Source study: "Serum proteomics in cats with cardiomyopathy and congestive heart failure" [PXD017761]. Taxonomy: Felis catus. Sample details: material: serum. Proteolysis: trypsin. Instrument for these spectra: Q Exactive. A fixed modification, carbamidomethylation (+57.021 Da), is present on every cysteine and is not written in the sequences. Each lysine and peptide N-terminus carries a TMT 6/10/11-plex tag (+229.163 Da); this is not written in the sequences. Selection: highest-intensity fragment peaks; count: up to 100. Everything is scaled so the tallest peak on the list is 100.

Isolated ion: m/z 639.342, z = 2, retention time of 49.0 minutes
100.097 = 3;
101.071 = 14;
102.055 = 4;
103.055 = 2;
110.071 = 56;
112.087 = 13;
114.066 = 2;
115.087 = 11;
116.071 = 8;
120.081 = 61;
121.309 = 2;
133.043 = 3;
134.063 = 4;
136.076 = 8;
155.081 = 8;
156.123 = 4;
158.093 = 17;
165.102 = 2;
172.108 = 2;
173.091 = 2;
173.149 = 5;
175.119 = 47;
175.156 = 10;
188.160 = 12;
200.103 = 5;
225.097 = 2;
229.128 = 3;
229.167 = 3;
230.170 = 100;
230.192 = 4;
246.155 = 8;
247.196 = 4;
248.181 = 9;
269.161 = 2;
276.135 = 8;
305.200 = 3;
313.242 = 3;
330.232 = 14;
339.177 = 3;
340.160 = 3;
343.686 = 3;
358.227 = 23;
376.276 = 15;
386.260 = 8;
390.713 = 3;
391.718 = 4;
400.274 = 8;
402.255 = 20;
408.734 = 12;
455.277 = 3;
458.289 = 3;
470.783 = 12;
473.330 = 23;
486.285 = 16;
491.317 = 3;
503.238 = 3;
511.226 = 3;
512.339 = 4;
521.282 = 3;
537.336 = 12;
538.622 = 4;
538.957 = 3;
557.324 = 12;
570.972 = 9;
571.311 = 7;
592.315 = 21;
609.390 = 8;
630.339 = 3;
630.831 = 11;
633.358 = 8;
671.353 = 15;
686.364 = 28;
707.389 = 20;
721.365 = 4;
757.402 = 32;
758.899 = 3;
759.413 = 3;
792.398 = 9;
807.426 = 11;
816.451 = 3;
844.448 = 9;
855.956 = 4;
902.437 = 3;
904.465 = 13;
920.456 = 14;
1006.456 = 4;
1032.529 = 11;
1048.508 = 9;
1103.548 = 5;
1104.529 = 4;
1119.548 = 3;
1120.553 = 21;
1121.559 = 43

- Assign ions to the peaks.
  175.12 -> y(1) | 246.16 -> y(2) | 521.28 -> y(4) | 592.32 -> y(5) | 721.37 -> y(6) | 792.40 -> y(7) | 920.46 -> y(8) | 358.23 -> b(1) | 486.29 -> b(2) | 557.32 -> b(3) | 686.36 -> b(4) | 757.40 -> b(5) | 904.47 -> b(6) | 1032.53 -> b(7) | 158.09 -> y(1)-NH3 | 229.13 -> y(2)-NH3 | 330.23 -> a(1) | 458.29 -> a(2) | 630.34 -> prec-H2O^2 | 630.83 -> prec-NH3^2 | 101.07 -> immonium Q | 102.06 -> immonium E | 112.09 -> immonium R-NH3 | 120.08 -> immonium F | 230.17 -> whole tag

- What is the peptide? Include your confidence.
  * QQAEAFQAR, probability 99%

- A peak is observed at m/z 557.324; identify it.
  The peak at m/z 557.324 is assigned to b(3), which represents the first 3 residues (QQA), charge 1+.

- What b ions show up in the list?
  b1, b2, b3, b4, b5, b6 and b7.